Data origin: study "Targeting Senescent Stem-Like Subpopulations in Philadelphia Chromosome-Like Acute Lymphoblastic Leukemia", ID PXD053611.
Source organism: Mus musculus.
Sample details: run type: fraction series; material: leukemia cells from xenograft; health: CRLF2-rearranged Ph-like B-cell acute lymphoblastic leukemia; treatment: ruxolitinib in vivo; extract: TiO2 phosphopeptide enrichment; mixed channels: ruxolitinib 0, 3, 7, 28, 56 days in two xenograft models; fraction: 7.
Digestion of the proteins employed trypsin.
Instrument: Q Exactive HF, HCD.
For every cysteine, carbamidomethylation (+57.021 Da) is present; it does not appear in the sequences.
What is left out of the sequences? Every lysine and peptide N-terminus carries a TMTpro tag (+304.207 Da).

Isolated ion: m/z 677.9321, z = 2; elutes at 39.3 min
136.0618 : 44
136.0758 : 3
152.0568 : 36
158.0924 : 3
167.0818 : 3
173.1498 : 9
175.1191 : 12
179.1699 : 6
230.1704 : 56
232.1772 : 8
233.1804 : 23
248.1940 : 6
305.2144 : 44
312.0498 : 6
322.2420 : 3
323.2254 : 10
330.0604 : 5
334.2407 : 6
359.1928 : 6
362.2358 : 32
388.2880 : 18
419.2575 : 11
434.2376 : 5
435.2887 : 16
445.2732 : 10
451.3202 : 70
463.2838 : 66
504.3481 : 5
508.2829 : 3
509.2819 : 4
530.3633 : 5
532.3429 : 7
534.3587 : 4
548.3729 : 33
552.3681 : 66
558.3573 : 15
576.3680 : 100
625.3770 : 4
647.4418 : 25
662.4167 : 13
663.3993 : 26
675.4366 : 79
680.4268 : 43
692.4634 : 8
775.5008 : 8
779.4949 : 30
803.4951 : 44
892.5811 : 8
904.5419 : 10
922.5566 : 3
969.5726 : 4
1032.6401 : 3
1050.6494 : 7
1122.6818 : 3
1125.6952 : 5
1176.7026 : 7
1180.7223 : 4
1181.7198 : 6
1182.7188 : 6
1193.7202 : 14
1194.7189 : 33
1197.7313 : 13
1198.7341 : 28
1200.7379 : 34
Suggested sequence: GTLVQTK (99%)
Monoisotopic mass: 1353.8477 Da
Precursor error: +1.4 ppm
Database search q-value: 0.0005
Neutral mass: 1353.850 Da
Annotated peaks: 576.3680 = b3, 675.4366 = b4, 451.3202 = y1, 552.3681 = y2, 463.2838 = b2, 803.4951 = b5, 305.2144 = whole tag, 680.4268 = y3, 548.3729 = a3, 362.2358 = b1, 779.4949 = y4, 663.3993 = y3-NH3, 647.4418 = a4, 435.2887 = a2, 558.3573 = b3-H2O, 662.4167 = y3-H2O, 445.2732 = b2-H2O, 904.5419 = b6, 892.5811 = y5, 775.5008 = a5, 334.2407 = a1, 534.3587 = y2-H2O